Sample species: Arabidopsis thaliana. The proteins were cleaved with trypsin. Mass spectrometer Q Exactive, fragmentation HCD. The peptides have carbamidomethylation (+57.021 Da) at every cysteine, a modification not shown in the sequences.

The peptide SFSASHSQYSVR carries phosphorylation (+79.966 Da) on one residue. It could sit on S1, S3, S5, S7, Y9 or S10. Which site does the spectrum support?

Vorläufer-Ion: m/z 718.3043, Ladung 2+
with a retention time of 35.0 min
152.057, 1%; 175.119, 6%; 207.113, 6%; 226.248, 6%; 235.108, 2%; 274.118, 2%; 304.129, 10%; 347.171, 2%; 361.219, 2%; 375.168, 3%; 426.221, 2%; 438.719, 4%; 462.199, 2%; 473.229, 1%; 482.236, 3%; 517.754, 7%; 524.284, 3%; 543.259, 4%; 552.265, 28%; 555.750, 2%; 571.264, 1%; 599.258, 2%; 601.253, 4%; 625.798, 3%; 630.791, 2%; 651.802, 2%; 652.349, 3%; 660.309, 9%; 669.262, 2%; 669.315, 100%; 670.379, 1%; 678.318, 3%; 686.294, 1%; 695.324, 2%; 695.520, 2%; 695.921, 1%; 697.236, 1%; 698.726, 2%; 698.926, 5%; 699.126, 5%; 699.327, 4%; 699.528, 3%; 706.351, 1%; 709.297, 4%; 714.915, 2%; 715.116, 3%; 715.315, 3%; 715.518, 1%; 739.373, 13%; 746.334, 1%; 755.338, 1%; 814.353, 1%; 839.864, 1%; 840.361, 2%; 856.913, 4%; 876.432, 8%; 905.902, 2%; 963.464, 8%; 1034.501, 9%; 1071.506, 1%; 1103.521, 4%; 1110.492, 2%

The observation of b2 at 235.108 and y10++ at 601.253 is consistent with S3 and inconsistent with S1. For y9++ at 517.754, y8 at 963.464 and y9 at 1034.501, S3 gives a match and placement on S5 gives none. Checked against y6 at 739.373, y7 at 876.432 and y9 at 1034.501: S3 fits, no fit for S7. S3 bears the modification, and the peptide is SFS(+79.97)ASHSQYSVR.

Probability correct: 0.99
Peak labels: precursor-H3PO4++ = 669.315, y10-H3PO4++ = 552.265, y6 = 739.373, b3-H3PO4 = 304.129, y9 = 1034.501, y7 = 876.432, y8 = 963.464, y9++ = 517.754, a2 = 207.113, y1 = 175.119, y10++ = 601.253, precursor-H2O++ = 709.297, y7++ = 438.719, y10-H3PO4 = 1103.521, y4 = 524.284, y8++ = 482.236, y11-H3PO4++ = 625.798, b4-H3PO4 = 375.168, y3 = 361.219, b2 = 235.108, b6-H3PO4 = 599.258, b5-H3PO4 = 462.199, b8-H3PO4 = 814.353, b6 = 697.236, b7-H3PO4 = 686.294, y8-H2O++ = 473.229